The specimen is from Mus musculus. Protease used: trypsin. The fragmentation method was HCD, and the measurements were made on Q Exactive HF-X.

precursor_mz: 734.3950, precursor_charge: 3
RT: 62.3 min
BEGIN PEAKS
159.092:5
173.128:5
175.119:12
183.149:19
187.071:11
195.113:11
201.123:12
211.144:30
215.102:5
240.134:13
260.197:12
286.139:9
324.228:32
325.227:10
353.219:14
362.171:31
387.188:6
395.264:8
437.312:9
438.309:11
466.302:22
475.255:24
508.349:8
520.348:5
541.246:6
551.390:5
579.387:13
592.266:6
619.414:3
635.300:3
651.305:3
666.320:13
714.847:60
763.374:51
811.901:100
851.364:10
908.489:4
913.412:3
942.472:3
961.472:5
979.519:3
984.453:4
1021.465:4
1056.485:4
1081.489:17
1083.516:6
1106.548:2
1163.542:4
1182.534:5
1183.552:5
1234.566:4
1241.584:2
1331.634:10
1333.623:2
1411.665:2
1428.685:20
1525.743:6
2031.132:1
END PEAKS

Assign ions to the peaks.
175.119: y1, 961.472: y9, 1163.542: y11, 1331.634: y13, 666.320: y13²⁺, 1428.685: y14, 714.847: y14²⁺, 1525.743: y15, 763.374: y15²⁺, 811.901: y16²⁺, 240.134: b3, 353.219: b4, 466.302: b5, 579.387: b6, 1411.665: y14-NH3, 438.309: a5, 551.390: a6, 183.149: internal PL-CO, 195.113: internal PP, 211.144: internal PL, 324.228: internal PLL, 395.264: internal APLL, 437.312: internal PLLL

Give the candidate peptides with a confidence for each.
AAPLLLPPPPAAMETGKENGAR
Posterior probability: 99%
Other candidates: none in contention

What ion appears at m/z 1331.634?
m/z 1331.634 is labelled y13, which refers to the last 13 residues (PAAMETGKENGAR), charge 1+.